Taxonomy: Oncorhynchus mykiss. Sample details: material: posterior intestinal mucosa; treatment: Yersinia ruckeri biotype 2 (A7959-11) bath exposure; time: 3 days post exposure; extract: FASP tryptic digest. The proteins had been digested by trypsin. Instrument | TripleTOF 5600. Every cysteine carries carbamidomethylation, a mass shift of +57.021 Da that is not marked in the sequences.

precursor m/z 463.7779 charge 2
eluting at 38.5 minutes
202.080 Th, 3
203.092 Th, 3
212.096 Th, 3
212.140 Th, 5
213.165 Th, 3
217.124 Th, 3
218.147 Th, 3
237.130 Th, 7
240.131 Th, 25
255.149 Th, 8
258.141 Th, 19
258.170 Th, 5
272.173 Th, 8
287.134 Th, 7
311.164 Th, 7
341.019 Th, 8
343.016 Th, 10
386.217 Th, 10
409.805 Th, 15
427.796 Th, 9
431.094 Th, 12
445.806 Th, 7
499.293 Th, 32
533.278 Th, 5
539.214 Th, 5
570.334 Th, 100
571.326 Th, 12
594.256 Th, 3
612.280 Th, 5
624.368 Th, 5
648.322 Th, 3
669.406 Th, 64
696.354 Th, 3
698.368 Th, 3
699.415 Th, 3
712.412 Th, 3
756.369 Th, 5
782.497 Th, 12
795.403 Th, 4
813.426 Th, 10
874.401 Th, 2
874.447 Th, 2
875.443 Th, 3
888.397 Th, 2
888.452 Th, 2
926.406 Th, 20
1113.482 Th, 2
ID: GSLVAINPR (very likely)
Mass error: +7.3 ppm
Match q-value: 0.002
Observed mass: 925.541 Da
Residues the ladder does not order: G1-S2, P8-R9
What each peak is: 570.334 (y5) | 669.406 (y6) | 499.293 (y4) | 240.131 (b3-H2O) | 258.141 (b3) | 782.497 (y7) | 386.217 (y3) | 255.149 (y2-NH3) | 272.173 (y2)